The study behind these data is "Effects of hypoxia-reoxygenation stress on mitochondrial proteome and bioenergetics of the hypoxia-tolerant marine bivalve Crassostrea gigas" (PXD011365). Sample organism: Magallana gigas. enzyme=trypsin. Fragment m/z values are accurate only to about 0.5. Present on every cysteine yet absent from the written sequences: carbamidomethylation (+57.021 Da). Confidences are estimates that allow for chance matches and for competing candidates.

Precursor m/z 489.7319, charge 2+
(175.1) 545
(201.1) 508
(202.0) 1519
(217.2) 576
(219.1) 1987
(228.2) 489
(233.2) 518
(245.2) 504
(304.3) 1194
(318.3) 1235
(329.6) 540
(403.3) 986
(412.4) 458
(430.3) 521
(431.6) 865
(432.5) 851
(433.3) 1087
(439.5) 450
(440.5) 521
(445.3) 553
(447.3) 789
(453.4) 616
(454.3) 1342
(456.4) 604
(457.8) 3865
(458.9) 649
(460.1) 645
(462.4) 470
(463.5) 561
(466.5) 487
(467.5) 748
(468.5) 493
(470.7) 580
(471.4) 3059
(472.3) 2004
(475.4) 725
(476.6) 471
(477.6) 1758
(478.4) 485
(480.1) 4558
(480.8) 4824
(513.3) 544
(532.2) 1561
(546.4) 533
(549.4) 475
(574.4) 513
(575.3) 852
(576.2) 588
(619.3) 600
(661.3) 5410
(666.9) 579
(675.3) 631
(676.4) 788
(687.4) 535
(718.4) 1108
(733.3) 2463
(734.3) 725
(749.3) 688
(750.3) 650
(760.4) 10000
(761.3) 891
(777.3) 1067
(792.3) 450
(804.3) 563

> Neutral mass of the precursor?
In daltons, 977.449, from (m/z − 1.00728) × 2.

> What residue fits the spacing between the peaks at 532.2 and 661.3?
Observed difference: 129.1. Matching residue: glutamate (E). Residue mass: 129.0.

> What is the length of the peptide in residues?
8 amino acid residues.

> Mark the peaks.
ion	m/z
y1	175.1
y2	304.3
y3	403.3
y4	532.2
y5	661.3
y6	760.4
y7^2+	454.3
b2	219.1
b3	318.3
b4	447.3
b6	675.3
b7	804.3
b2-18	201.1
precursor-18^2+	480.8
y6 isotope	761.3

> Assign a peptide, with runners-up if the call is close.
AM(+15.99)VEEVER
Conf.: almost certain, 99%

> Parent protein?
Dynamin-type G domain-containing protein (A0A8W8K731), residues 416 to 423 (not unique: other genes encoding it, 1).

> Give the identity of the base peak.
The peak at m/z 760.4 is the ion y6, which here means the last 6 residues (VEEVER), charge 1+.

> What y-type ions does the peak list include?
y1, y2, y3, y4, y5, y6 and y7.